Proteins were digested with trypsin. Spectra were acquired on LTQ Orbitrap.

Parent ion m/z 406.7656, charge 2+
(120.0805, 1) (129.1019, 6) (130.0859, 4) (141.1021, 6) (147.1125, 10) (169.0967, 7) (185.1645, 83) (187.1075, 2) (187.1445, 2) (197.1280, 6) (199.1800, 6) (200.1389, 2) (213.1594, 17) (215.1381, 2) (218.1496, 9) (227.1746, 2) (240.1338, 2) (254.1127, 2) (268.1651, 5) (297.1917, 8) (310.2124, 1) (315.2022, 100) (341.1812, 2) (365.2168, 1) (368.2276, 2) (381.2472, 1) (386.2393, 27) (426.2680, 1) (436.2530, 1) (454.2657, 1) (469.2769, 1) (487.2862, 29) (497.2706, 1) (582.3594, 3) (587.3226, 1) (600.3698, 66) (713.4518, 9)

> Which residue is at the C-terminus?
Lysine, i.e. K.

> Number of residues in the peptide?
8 amino acid residues.

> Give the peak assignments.
147.1125: y1 +K
218.1496: y2 +A
315.2022: y3 +P
386.2393: y4 +A
487.2862: y5 +T
600.3698: y6 +I
713.4518: y7 +I
213.1594: b2 +VI
129.1019: y1-H2O
130.0859: y1-NH3
200.1389: y2-H2O
297.1917: y3-H2O
368.2276: y4-H2O
469.2769: y5-H2O
582.3594: y6-H2O
185.1645: a2
141.1021: internal-AP-CO
169.0967: internal-AP
187.1445: internal-IT-CO
197.1280: internal-IT-H2O
199.1800: internal-II-CO
215.1381: internal-IT
227.1746: internal-II
240.1338: internal-APA
341.1812: internal-TAPA

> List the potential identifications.
1) VIITAPAK | near certain